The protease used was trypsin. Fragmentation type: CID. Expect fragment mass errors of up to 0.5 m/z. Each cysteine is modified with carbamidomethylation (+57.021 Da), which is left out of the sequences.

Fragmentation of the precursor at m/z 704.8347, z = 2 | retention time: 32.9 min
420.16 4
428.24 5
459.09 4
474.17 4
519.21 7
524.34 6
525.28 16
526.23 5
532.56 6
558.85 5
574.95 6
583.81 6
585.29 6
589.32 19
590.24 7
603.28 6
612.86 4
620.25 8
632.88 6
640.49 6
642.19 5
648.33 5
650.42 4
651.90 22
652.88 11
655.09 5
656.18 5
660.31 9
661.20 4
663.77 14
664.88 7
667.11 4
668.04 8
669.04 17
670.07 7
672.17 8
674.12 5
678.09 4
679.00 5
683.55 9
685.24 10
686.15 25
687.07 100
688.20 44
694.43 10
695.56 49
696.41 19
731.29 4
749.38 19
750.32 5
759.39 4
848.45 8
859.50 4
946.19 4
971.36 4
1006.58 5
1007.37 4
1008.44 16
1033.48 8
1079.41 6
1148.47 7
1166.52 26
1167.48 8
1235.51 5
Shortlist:
* LESACVETVESGK	0.99
Mods: only the fixed ones; Share of listed intensity explained: 30%; Cleavages seen: 9 of 12; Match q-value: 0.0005; Neutral mass: 1407.655 Da; Order not shown by the fragments: E10-K13
Annotation: precursor-H2O++ at 695.56, y(11) at 1166.52, y(7) at 749.38, y(9) at 1008.44, b(6) at 660.31, y(8) at 848.45, y(6) at 620.25, y(11) isotope at 1167.48, y(5) at 519.21, y(11)-H2O at 1148.47, y(10) at 1079.41, y(6)-NH3 at 603.28, y(11)++ at 583.81, y(7) isotope at 750.32, b(6)-H2O at 642.19, y(12)++ at 648.33, y(7)-H2O at 731.29, y(4) at 420.16, b(6) isotope at 661.20, b(9)-H2O at 971.36